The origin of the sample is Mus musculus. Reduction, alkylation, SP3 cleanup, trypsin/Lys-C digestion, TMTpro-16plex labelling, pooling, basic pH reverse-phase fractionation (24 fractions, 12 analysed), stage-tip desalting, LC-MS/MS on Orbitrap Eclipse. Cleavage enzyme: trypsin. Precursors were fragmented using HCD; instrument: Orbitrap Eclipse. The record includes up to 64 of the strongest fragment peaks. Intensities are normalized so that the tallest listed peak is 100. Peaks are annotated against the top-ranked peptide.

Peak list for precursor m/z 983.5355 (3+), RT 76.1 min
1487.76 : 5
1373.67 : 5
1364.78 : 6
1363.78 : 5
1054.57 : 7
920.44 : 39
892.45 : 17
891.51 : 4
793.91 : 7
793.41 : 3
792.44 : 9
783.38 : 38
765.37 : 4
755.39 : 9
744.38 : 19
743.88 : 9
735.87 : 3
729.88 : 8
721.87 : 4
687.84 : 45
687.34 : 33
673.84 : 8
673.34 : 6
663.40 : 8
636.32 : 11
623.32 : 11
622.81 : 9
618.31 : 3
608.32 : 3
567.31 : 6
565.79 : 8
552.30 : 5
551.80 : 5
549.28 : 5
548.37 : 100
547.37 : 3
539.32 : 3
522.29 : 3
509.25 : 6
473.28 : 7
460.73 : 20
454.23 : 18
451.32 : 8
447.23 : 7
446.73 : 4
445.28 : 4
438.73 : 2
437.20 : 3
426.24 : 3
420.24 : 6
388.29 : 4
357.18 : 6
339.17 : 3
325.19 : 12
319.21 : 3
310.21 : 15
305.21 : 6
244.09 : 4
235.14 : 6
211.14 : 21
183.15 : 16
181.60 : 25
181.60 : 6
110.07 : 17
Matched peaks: y1 451.32 | y2 548.37 | y3 663.40 | y4 792.44 | y5 891.51 | y6 1054.57 | y9 1363.78 | b1 420.24 | b2 549.28 | b3 636.32 | b4 783.38 | b5 920.44 | b5^2 460.73 | b6^2 509.25 | b7^2 565.79 | b8^2 622.81 | b9 1373.67 | b9^2 687.34 | b10^2 743.88 | b11^2 793.41 | b3-H2O 618.31 | b4-H2O 765.37 | a3 608.32 | a4 755.39 | a5 892.45 | internal-PL-CO 183.15 | internal-PL 211.14 | internal-NE 244.09 | internal-LVP 310.21 | internal-PLN 325.19 | internal-LNE-H2O 339.17 | internal-LNE 357.18 | internal-PLNE 454.23 | internal-PLVY 473.28 | internal-PLNEL 567.31 | immonium H 110.07 | tag ion 305.21 | b8^2+i 623.32 | b9^2+i 687.84 | y9+i 1364.78
Sequences that fit:
  (+304.21)-DESFHPLNELVPLVYVEDPK(+304.21) - 99%
Modifications: a TMTpro tag on the N-terminus and a TMTpro tag on K20; Elemental formula: C124[13C]14H212N26[15N]4O40; Calculated mass: 2947.5828 Da; Error: +0.6 ppm; Matched intensity: 80%; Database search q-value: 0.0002; Source protein: Alpha-2-macroglobulin (A2M, Q7SIH1); Protein positions: 152-171; Species: Bos taurus; Residues the ladder does not order: P12-V14